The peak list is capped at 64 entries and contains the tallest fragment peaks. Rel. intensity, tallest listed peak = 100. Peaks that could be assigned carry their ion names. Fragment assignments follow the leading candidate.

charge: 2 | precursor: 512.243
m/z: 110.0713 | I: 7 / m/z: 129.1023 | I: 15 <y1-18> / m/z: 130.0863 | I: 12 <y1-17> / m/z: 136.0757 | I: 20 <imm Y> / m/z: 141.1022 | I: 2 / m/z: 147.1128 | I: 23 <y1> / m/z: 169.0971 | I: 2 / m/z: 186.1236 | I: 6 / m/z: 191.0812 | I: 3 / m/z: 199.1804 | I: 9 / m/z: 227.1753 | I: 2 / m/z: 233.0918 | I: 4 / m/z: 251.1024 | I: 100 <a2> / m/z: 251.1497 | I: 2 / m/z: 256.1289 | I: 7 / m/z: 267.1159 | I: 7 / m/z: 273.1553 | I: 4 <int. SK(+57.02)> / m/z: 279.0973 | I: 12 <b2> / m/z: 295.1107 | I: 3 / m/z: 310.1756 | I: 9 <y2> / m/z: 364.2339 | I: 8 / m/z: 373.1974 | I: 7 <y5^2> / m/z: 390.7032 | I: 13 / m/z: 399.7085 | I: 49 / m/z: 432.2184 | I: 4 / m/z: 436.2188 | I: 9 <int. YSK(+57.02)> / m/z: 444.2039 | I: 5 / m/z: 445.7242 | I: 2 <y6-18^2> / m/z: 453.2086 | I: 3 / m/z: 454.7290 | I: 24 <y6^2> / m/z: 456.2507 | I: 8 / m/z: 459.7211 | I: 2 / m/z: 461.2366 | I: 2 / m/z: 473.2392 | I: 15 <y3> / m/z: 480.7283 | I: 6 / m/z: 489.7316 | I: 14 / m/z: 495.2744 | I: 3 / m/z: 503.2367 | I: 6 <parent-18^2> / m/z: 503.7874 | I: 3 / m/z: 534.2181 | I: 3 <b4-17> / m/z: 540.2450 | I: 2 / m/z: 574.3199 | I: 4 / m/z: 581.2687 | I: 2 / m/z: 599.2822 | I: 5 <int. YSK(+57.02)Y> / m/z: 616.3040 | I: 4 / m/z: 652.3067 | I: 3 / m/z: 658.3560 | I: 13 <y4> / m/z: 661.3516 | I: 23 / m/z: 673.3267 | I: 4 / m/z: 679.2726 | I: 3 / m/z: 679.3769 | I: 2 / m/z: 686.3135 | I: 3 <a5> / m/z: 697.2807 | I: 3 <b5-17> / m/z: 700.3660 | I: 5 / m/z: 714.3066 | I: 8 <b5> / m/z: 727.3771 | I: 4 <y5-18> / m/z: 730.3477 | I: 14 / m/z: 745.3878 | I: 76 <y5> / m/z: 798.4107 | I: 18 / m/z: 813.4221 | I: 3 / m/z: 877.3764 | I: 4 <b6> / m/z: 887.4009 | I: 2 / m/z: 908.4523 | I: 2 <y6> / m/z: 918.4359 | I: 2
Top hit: DYSK(+57.02)YYK
How sure: 90%
Other contenders: none found
Formula: C48H66N10O15
Theoretical neutral mass: 1022.4709 Da
Matched intensity: 59%
Bond coverage: 6 of 6
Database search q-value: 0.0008
Organism: Homo sapiens
Observed mass: 1022.471 Da
Residues whose order the peaks leave open: none

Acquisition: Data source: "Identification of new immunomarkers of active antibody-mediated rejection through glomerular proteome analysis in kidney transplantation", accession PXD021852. The sample material stems from Homo sapiens. The sample: material: laser-microdissected glomeruli from FFPE kidney allograft biopsy. Protease for the digest: trypsin. Instrument | Orbitrap Fusion Lumos.